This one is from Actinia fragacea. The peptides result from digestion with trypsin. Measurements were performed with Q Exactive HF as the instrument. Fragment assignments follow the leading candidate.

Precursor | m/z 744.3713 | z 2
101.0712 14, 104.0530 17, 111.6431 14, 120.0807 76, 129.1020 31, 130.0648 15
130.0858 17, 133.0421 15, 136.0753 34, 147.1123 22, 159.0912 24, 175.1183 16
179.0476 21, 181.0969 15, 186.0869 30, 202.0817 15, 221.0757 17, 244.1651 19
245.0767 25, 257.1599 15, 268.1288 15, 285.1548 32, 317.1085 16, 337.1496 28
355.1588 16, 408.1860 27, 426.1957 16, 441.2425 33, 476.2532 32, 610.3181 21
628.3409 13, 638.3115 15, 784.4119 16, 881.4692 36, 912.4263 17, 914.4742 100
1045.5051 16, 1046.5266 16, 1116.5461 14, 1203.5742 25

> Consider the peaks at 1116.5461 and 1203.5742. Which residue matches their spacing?
Taking the difference yields 87.0281, in agreement with serine (S), residue mass 87.0320.

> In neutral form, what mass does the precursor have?
In daltons, 1486.728, from (m/z − 1.00728) × 2.

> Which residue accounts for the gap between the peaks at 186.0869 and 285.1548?
The separation is 99.0679, consistent with valine (V) at residue mass 99.0684.

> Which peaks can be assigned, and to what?
- y1, 147.1123
- y3, 441.2425
- y7, 914.4742
- y8, 1045.5051
- y9, 1116.5461
- y10, 1203.5742
- b2, 186.0869
- b3, 285.1548
- y1-H2O, 129.1020
- y1-NH3, 130.0858
- b3-NH3, 268.1288
- b4-NH3, 355.1588
- b5-NH3, 426.1957
- a1, 101.0712
- a3, 257.1599
- imm(M), 104.0530
- imm(F), 120.0807

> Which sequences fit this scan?
QGVSAMPTFQFFK
Confidence: 99%